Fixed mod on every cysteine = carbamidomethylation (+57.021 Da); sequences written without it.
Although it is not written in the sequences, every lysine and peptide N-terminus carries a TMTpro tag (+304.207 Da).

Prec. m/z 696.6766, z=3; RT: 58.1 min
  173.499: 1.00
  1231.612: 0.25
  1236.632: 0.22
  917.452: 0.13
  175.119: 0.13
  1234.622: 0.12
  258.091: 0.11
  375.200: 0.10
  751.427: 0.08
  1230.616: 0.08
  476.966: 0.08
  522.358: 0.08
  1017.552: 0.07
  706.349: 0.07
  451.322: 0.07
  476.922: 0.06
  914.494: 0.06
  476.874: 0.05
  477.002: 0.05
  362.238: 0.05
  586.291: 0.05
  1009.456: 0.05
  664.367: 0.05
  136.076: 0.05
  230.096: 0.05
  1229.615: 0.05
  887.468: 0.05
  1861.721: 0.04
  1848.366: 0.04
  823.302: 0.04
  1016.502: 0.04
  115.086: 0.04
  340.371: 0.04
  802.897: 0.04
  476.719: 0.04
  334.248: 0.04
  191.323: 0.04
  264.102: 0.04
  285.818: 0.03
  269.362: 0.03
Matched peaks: 451.322 [y1] | 522.358 [y2] | 751.427 [y4] | 914.494 [y5] | 586.291 [y7 2+] | 362.238 [b1] | 706.349 [b4] | 917.452 [b6] | 136.076 [imm Y]
Leading candidate: GPCSPNPCYNDAK, probability 0.99
Chemical formula: C76[13C]14H140N20[15N]4O28S2
Matched intensity: 17%
Cleavages seen: 7 of 12
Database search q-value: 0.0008
From protein: Lactadherin (Mfge8, P21956)
Position in protein: 66-78
Measured neutral mass: 2087.008 Da
Residues the ladder does not order: P2-S4, P5-N6, P7-C8, N10-D11

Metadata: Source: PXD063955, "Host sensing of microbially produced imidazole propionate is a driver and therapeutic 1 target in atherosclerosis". Sample from Mus musculus. enzyme=trypsin. Fragmentation: HCD; instrument: Orbitrap Fusion.